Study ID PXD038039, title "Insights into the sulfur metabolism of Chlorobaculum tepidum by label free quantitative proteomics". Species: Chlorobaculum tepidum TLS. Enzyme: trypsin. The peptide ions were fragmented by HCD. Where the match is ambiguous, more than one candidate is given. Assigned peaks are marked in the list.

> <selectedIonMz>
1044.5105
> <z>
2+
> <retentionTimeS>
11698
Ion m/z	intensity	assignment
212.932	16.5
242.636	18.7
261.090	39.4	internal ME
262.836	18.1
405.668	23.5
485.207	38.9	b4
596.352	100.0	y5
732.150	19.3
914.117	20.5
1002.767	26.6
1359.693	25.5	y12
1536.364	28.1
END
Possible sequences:
1. [Gln->pyro-Glu]-QIMELMDAVDSYIPQPVR (prob. 0.60)